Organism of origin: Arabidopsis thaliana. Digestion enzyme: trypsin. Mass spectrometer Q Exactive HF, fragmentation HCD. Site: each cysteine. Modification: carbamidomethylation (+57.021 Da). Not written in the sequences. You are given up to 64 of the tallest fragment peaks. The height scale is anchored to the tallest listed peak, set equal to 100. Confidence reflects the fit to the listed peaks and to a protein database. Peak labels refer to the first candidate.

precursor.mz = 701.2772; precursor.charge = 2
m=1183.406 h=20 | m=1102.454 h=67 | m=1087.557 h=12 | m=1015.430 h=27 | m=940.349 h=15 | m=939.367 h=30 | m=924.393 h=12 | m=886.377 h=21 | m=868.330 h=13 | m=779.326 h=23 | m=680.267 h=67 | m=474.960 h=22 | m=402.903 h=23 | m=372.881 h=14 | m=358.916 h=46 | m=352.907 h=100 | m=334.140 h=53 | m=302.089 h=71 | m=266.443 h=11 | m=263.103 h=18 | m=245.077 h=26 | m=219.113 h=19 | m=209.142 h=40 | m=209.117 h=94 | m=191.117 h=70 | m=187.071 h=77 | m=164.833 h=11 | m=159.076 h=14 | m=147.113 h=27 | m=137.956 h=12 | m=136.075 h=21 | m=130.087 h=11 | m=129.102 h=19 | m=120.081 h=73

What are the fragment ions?
680.267	y5
939.367	y7
219.113	b2
334.140	b3
191.117	a2
120.081	F immonium

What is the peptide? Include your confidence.
AFDECVDDM(ox)QR
Estimated probability: 99%
Other contenders: none found

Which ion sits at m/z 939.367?
The peak at m/z 939.367 is assigned to y7, which represents the last 7 residues (CVDDMQR), charge 1+.

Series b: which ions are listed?
b2 and b3.